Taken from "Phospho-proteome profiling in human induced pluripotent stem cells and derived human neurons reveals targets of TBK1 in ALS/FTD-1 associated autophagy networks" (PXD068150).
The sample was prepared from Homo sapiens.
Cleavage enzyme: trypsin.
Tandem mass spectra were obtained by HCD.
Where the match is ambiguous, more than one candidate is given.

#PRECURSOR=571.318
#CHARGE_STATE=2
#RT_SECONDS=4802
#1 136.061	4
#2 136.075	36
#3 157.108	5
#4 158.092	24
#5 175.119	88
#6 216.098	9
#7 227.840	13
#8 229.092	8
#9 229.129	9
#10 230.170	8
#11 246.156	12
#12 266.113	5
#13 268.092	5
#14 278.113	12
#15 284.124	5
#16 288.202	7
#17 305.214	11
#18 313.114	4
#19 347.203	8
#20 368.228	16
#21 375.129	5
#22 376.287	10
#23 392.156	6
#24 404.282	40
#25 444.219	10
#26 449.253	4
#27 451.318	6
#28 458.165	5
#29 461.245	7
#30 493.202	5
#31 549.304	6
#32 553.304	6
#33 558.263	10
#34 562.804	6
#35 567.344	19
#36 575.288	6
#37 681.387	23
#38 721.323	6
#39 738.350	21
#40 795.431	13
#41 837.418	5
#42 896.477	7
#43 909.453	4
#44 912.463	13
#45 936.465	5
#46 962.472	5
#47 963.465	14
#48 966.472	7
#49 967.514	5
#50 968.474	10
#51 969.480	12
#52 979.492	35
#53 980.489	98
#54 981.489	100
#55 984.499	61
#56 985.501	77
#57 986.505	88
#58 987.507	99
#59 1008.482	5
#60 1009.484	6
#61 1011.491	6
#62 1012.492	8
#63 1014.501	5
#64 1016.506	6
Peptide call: [TMTpro]-VYNNTAR (very high, 99%)
Mods: a TMTpro tag on the N-terminus
Calculated monoisotopic mass: 1140.6212 Da
Bond coverage: 6 of 6
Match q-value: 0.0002
Taxon: Homo sapiens
Neutral mass: 1140.621 Da
Residues whose order the peaks leave open: none
Interpreted peaks:
  175.119 y1 +R
  246.156 y2 +A
  347.203 y3 +T
  461.245 y4 +N
  575.288 y5 +N
  738.350 y6 +Y
  404.282 b1 +[TMTpro]-V
  567.344 b2 +Y
  681.387 b3 +N
  795.431 b4 +N
  896.477 b5 +T
  967.514 b6 +A
  157.108 y1-H2O
  158.092 y1-NH3
  229.129 y2-NH3
  444.219 y4-NH3
  558.263 y5-NH3
  721.323 y6-NH3
  376.287 a1
  562.804 parent-NH3++
  392.156 internal YNN
  493.202 internal YNNT
  136.075 Imm-Y
  305.214 intact tag